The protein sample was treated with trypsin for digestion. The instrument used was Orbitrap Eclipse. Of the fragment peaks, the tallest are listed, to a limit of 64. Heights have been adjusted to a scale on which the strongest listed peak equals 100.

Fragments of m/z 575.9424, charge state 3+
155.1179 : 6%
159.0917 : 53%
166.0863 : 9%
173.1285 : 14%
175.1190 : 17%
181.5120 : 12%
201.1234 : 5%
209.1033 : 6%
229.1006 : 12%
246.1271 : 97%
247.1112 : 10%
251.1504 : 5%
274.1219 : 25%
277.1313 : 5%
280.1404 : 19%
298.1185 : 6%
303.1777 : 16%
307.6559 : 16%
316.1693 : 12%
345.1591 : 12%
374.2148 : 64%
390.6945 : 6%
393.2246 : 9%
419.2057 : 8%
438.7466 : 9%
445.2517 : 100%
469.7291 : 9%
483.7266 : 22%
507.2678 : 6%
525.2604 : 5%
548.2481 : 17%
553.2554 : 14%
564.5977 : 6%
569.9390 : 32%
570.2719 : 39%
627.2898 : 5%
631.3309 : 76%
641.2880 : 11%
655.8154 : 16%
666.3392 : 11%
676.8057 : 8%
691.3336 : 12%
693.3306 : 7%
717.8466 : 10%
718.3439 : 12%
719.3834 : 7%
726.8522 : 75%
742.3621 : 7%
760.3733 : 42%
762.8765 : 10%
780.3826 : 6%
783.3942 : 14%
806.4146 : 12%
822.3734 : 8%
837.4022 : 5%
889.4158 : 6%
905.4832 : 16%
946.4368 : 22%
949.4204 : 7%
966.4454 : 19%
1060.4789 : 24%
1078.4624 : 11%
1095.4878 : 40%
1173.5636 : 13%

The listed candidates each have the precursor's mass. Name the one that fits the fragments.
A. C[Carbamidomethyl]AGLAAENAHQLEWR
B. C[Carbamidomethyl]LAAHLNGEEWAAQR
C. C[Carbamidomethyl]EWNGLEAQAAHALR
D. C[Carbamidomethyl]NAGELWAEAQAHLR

B
Matches among the b and y ions: 2 for A, 30 for B, 2 for C and 2 for D.

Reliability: 0.99
Matched peaks:
* 445.2517 = y4
* 246.1271 = a2
* 631.3309 = y5
* 726.8522 = y13++
* 374.2148 = y3
* 159.0917 = W immonium
* 760.3733 = y6
* 1095.4878 = b10
* 570.2719 = precursor-NH3+++
* 569.9390 = precursor-H2O+++
* 274.1219 = b2
* 1060.4789 = y9
* 946.4368 = y8
* 483.7266 = b9++
* 280.1404 = internal-AAH
* 966.4454 = b9
* 175.1190 = y1
* 548.2481 = b10++
* 307.6559 = y5-NH3++
* 655.8154 = y11++
* 303.1777 = y2
* 783.3942 = y14++
* 553.2554 = b5
* 1173.5636 = y10
* 691.3336 = y12++
* 718.3439 = y13-NH3++
* 316.1693 = y5++
* 345.1591 = b3
* 666.3392 = b6
* 1078.4624 = b10-NH3
* 641.2880 = b11++
* 717.8466 = y13-H2O++
* 393.2246 = internal-LAAH
* 419.2057 = b8++
* 676.8057 = b12++
* 949.4204 = b9-NH3
* 742.3621 = y6-H2O
* 889.4158 = y7
* 780.3826 = b7
* 390.6945 = b7++
* 209.1033 = internal-AH
* 277.1313 = b5++
* 251.1504 = internal-HL
* 837.4022 = b8
* 525.2604 = a5